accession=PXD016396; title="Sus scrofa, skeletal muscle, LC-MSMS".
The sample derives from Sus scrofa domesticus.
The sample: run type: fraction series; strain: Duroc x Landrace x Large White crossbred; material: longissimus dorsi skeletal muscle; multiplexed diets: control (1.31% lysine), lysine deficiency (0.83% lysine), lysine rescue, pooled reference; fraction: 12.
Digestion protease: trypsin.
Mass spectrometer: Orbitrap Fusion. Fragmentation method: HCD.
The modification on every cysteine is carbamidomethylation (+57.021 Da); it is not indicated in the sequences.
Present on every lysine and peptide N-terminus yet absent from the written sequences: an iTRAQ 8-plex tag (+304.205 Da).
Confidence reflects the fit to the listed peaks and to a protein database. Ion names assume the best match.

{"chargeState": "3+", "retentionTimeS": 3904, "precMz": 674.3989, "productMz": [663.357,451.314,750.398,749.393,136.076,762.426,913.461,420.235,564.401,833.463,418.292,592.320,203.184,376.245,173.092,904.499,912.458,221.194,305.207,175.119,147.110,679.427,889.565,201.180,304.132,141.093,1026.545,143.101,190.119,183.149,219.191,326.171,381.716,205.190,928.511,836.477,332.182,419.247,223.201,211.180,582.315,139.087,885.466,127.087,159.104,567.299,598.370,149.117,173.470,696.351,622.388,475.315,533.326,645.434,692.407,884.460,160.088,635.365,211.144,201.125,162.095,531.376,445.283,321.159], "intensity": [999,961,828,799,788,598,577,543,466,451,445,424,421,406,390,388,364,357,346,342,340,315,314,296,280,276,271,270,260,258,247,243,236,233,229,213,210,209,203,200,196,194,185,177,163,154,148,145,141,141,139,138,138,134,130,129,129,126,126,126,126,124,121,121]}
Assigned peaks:
451.314  y1
564.401  y2
679.427  y3
889.565  y5
445.283  y5^2+
376.245  b1
592.320  b3
663.357  b4
762.426  b5
833.463  b6
904.499  b7
635.365  a4
326.171  int LDP
Peptide: ASEAVAALDPLDLK (near certain, 99%)
Modifications: only the fixed ones
Elemental formula: C76[13C]14H153N21[15N]2O28
Monoisotopic mass: 2020.1666 Da
Mass error: +4.1 ppm
Backbone bonds with an ion: 10 of 13
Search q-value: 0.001
Precursor neutral mass: 2020.175 Da
Order not shown by the fragments: S2-E3, L8-D9, P10-L11